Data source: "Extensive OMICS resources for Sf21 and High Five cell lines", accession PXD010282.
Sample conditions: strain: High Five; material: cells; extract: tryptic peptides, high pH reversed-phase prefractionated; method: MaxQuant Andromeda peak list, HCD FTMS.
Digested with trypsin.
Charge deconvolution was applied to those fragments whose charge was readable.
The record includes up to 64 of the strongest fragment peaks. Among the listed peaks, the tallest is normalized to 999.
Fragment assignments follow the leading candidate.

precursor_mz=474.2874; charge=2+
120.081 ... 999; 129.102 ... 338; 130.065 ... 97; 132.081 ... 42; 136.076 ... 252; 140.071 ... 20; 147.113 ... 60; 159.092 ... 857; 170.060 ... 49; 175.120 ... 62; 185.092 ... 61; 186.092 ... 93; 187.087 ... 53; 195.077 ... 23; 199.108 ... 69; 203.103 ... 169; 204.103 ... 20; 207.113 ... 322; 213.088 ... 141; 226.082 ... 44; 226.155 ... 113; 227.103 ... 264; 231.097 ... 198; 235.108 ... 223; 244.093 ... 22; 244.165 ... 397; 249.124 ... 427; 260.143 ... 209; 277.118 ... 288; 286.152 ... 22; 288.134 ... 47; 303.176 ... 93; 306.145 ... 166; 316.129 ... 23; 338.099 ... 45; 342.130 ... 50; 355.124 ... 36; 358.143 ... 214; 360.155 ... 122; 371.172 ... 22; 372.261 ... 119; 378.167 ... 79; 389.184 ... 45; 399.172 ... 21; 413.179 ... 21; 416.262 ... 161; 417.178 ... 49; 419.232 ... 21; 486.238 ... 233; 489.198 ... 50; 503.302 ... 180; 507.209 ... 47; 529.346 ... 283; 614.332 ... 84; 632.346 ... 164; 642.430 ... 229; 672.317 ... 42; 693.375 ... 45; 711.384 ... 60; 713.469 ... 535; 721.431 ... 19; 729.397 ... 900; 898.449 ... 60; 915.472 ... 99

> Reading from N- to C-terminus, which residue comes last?
The residue is arginine (R).

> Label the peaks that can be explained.
136.076 (imm(Y)); 175.120 (y1); 207.113 (a2); 235.108 (b2); 286.152 (y3-NH3); 288.134 (b3-H2O); 303.176 (y3); 306.145 (b3); 416.262 (y4); 419.232 (b4); 529.346 (y5); 642.430 (y6); 713.469 (y7)

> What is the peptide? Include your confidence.
AYALLLGAR - very strong